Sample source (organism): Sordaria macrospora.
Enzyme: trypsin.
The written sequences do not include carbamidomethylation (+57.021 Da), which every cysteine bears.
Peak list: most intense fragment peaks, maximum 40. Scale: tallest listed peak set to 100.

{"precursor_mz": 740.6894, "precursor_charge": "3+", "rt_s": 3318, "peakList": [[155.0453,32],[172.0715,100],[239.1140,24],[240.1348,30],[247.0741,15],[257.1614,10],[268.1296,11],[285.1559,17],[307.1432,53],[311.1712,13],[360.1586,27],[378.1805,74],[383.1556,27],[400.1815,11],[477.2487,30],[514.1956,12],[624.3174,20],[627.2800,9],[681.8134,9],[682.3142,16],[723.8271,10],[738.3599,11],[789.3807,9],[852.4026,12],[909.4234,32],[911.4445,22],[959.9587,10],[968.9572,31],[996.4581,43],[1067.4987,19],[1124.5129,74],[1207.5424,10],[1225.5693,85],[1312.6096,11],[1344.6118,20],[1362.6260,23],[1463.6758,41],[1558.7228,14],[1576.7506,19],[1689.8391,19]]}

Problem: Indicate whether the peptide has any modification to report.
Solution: No, none.

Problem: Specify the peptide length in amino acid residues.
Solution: Residues: 21.

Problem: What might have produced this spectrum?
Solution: GNLDMLITHTGASGNNFVACK - 0.99

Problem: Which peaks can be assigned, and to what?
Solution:
155.0453,b2-NH3
172.0715,b2
239.1140,internal TH
247.0741,internal DM
257.1614,a3
268.1296,b3-NH3
285.1559,b3
307.1432,y2
360.1586,internal LDM
378.1805,y3
383.1556,b4-NH3
400.1815,b4
477.2487,y4
514.1956,b5-NH3
624.3174,y5
627.2800,b6-NH3
681.8134,y13^2
723.8271,y14-NH3^2
738.3599,y6
852.4026,y7
909.4234,y8
996.4581,y9
1067.4987,y10
1124.5129,y11
1207.5424,y12-H2O
1225.5693,y12
1344.6118,y13-H2O
1362.6260,y13
1463.6758,y14
1576.7506,y15
1689.8391,y16

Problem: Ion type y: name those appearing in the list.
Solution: y2, y3, y4, y5, y6, y7, y8, y9, y10, y11, y12, y13, y14, y15 and y16.

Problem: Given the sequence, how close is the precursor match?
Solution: Expected m/z 740.6894; deviation 0.0 ppm.

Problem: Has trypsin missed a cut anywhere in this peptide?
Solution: The peptide contains none.

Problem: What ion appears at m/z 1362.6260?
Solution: The peak at m/z 1362.6260 is assigned to y13, which represents the last 13 residues (HTGASGNNFVACK), charge 1+.